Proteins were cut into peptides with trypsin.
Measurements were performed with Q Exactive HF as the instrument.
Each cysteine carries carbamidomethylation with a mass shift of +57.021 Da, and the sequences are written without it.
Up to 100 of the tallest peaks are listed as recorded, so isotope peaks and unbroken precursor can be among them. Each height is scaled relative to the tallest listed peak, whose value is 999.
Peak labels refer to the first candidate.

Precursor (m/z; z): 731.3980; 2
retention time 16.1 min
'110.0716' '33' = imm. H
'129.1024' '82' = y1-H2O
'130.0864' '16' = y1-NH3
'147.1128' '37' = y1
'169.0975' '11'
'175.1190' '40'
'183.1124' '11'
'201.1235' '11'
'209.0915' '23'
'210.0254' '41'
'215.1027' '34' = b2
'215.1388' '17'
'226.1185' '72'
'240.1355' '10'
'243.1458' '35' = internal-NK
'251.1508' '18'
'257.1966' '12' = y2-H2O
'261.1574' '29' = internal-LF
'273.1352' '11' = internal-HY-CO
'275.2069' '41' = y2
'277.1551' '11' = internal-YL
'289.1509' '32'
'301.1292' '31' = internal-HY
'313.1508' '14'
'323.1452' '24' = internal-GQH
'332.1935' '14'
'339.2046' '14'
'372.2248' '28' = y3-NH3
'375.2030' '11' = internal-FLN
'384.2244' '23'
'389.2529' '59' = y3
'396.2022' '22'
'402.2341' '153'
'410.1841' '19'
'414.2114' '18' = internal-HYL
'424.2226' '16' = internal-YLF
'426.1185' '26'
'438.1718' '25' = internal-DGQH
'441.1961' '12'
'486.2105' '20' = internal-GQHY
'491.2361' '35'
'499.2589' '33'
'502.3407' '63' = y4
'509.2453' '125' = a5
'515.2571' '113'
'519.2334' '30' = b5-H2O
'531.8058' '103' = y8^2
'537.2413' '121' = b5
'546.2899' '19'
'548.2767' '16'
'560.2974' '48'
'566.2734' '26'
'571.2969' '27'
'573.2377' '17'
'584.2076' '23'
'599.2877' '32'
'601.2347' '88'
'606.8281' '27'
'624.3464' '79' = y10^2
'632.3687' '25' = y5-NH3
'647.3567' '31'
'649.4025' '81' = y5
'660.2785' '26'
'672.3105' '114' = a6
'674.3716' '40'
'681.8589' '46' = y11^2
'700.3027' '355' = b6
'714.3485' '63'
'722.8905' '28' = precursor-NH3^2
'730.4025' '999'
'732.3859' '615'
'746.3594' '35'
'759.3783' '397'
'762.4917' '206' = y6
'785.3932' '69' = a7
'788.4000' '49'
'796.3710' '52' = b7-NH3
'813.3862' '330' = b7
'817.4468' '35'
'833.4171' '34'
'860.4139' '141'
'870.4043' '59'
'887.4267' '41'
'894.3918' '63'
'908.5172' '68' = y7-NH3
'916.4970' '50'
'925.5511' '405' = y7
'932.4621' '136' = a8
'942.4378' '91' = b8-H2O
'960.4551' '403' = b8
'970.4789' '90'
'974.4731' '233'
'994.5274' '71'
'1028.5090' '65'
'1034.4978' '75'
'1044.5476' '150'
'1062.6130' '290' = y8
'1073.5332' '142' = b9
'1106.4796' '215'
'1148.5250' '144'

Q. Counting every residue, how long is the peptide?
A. It contains 12 residues.

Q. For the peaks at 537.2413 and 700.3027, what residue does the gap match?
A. The peaks are 163.0614 apart, matching tyrosine (Y) with residue mass 163.0633.

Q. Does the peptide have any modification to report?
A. Modifications to report: none.

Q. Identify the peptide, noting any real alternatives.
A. VDGQHYLFLNKK
Match probability: 99%

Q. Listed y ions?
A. y1, y2, y3, y4, y5, y6, y7, y8, y10 and y11.